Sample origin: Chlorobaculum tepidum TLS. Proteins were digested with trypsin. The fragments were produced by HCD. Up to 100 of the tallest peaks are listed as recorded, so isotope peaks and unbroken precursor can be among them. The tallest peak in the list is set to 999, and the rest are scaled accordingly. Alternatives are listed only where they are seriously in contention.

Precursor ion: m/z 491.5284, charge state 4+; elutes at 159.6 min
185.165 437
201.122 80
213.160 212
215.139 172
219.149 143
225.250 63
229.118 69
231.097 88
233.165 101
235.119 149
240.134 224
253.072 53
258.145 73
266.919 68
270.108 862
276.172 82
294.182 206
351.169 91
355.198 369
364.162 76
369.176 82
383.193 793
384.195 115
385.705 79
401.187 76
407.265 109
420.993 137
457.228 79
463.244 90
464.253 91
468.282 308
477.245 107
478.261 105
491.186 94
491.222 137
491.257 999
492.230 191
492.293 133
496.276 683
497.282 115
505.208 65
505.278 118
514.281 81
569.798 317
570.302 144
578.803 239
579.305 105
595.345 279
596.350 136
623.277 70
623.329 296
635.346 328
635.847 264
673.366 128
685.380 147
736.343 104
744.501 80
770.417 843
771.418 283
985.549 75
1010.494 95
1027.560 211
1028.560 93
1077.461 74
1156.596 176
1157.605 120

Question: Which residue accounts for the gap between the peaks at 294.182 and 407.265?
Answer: The spacing of 113.083 matches leucine or isoleucine (L/I), whose residue mass is 113.084.

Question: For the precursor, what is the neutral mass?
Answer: First m/z − 1.00728, then × 4: 1962.084 Da.

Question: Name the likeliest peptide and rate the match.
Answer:
1) PGDLIVVIEEKPHELFK, 0.99

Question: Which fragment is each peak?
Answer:
- int(IV-CO), 185.165
- int(DL-CO), 201.122
- int(IV), 213.160
- int(DL), 229.118
- int(PH), 235.119
- int(EK-H2O), 240.134
- int(EK), 258.145
- b3, 270.108
- y2-H2O, 276.172
- y2, 294.182
- a4, 355.198
- int(PHE), 364.162
- b4, 383.193
- b4 13C, 384.195
- y3, 407.265
- a5, 468.282
- int(PHEL), 477.245
- b5-H2O, 478.261
- b5, 496.276
- b5 13C, 497.282
- y8-H2O²⁺, 505.278
- y8²⁺, 514.281
- y9-H2O²⁺, 569.798
- y9-H2O²⁺ 13C, 570.302
- y9²⁺, 578.803
- y9²⁺ 13C, 579.305
- b6, 595.345
- b6 13C, 596.350
- y10²⁺, 635.346
- y10²⁺ 13C, 635.847
- y5, 673.366
- y6, 770.417
- y6 13C, 771.418
- y8, 1027.560
- y8 13C, 1028.560
- y9, 1156.596
- y9 13C, 1157.605